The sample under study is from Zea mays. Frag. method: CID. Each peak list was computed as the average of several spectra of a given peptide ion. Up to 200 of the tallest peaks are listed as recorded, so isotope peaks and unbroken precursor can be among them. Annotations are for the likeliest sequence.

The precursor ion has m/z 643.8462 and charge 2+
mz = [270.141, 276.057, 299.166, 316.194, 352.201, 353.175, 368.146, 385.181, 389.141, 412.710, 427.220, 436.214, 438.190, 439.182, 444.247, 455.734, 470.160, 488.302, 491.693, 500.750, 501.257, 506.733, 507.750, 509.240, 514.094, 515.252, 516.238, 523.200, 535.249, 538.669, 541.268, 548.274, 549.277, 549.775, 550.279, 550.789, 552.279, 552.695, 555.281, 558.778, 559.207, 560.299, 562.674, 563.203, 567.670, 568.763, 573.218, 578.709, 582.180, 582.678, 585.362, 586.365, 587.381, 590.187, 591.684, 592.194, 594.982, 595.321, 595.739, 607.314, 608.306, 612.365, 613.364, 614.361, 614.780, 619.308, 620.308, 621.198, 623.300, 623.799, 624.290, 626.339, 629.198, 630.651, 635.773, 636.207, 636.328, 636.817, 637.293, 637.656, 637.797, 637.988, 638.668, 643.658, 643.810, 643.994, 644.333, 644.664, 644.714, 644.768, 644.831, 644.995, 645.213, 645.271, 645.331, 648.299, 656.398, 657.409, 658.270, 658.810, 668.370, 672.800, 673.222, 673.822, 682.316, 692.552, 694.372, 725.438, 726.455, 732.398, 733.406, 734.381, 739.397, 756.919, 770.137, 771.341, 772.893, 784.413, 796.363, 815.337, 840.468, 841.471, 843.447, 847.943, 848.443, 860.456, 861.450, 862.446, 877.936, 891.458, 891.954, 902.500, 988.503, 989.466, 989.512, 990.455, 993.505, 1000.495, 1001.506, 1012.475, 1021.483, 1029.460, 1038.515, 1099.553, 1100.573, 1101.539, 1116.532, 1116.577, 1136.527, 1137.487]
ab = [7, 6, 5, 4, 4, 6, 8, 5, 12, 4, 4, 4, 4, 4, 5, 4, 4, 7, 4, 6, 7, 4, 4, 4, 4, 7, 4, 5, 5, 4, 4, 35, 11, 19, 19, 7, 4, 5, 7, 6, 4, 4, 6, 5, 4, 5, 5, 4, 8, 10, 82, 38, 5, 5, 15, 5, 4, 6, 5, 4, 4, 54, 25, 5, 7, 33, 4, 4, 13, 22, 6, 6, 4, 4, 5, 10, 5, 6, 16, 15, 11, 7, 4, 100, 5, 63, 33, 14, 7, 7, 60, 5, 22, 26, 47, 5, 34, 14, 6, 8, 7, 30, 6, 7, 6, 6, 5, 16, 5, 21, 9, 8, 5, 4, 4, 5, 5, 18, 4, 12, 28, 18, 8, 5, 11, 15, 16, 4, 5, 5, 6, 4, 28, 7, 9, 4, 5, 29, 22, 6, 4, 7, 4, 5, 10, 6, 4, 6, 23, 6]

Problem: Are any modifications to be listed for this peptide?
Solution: No, none to report.

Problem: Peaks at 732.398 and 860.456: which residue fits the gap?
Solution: Here the gap is 128.058, a match for glutamine (Q) with its residue mass of 128.059.

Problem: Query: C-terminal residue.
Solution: Residue: arginine (R).

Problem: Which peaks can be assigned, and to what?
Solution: 548.274 is y(4), 619.308 is y(5) +A, 732.398 is y(6) +L, 860.456 is y(7) +Q, 988.503 is y(8) +Q, 1116.577 is y(9) +Q, 558.778 is y(9)^2+, 608.306 is y(10)^2+ +V, 299.166 is b(3) +AVQ, 427.220 is b(4) +Q, 555.281 is b(5) +Q, 668.370 is b(6) +L, 739.397 is b(7) +A, 1099.553 is y(9)-NH3, 549.775 is y(9)-H2O^2+, 550.279 is y(9)-NH3^2+, 385.181 is int. QQQ, 549.277 is y(4) M+1, 550.789 is y(9)-NH3^2+ M+1, 620.308 is y(5) M+1, 733.406 is y(6) M+1, 861.450 is y(7) M+1, 862.446 is y(7) M+2, 989.512 is y(8) M+1

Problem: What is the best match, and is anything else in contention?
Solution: AVQQQLAPEFR (confidence 0.99)